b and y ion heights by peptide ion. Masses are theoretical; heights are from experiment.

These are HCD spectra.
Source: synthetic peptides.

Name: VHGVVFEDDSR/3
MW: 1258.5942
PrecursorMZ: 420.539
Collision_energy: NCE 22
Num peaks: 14
175.119 4 y(1)
237.135 6 b(2)
246.606 4 y(4) 2+
262.151 30 y(2)
294.156 6 b(3)
311.127 2 y(5) 2+
377.178 23 y(3)
384.662 17 y(6) 2+
384.706 3 b(7) 2+
393.224 31 b(4)
492.205 86 y(4)
492.293 100 b(5)
621.247 61 y(5)
639.361 47 b(6)

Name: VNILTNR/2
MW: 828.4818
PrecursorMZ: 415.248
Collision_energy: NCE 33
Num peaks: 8
175.119 56 y(1)
214.119 71 b(2)
289.162 7 y(2)
327.203 5 b(3)
390.210 61 y(3)
503.294 100 y(4)
616.378 77 y(5)
730.421 49 y(6)

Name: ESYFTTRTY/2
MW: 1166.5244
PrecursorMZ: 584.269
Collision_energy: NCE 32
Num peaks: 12
182.081 22 y(1)
217.082 9 b(2)
380.145 3 b(3)
394.701 2 y(6) 2+
439.230 8 y(3)
540.278 36 y(4)
641.325 100 y(5)
788.394 77 y(6)
885.410 3 b(7)
951.457 26 y(7)
986.458 2 b(8)
1038.489 6 y(8)

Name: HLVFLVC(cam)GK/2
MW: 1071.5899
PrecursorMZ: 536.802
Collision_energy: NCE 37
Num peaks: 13
147.113 29 y(1)
204.134 35 y(2)
251.150 96 b(2)
350.219 18 b(3)
364.165 100 y(3)
463.233 33 y(4)
497.287 22 b(4)
576.317 16 y(5)
610.371 20 b(5)
709.440 4 b(6)
723.386 26 y(6)
822.454 25 y(7)
935.538 14 y(8)